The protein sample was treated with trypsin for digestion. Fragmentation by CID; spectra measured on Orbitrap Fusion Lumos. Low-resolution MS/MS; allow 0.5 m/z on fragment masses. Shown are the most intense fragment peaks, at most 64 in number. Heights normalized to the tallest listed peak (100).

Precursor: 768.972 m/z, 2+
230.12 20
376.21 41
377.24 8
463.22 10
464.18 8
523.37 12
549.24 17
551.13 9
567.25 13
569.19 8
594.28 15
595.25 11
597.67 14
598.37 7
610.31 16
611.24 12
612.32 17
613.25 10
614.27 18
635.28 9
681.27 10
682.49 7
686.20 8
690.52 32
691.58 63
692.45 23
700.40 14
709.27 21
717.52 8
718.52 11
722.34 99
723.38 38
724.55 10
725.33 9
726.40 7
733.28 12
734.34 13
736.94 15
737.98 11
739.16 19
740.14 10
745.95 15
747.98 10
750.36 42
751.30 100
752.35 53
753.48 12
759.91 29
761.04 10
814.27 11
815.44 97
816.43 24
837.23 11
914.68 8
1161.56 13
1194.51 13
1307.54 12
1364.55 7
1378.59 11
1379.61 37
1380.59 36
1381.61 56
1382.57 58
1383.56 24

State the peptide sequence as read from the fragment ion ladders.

From precursor m/z 768.972 and charge 2+, the neutral mass comes to 1535.929 Da.

y ions, from the C-terminus, starting at water plus a proton (19.018):
y1 376.21: +357.19 = K(+229.16)
y3 635.28: +259.07 = maybe C(+57.02) + V, or M + Q; order not shown
y4 722.34: +87.06 = S
y5 837.23: +114.89 = D
y6 1194.51: +357.28 = K(+229.16)
Taking the last y ion from MH+ leaves 342.43 = L/I with the terminal +229.16

Take a proton (1.007) as the start and read the b series from the N-terminus:
b2 700.40: +699.39 = maybe K(+229.16) + L/I, after taking off the terminal +229.16; order not shown
b3 815.44: +115.04 = D
b? 1161.56: +346.12 = maybe C(+57.02) + W; order not shown
MH+ minus water minus the last b ion: 357.37 = K(+229.16)

Reading, N- to C-terminus: [TMT6plex]-LK[TMT6plex]DS<gap 259.07>K[TMT6plex] (unresolved stretches are given as masses). Mass does not tell L from I, so L stands for either.

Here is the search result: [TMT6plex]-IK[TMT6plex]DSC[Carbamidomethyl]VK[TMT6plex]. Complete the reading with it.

C[Carbamidomethyl]V accounts for the 259.07 gap (calc. 259.099).
Total: 1535.931 Da calculated, 1535.929 Da from the precursor.

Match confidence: 0.95
Ion assignments: 376.21 = y_1; 377.24 = y_1 M+1; 635.28 = y_3; 700.40 = b_2; 722.34 = y_4; 723.38 = y_4 M+1; 759.91 = p-H2O^2+; 815.44 = b_3; 816.43 = b_3 M+1; 837.23 = y_5; 1161.56 = b_6; 1194.51 = y_6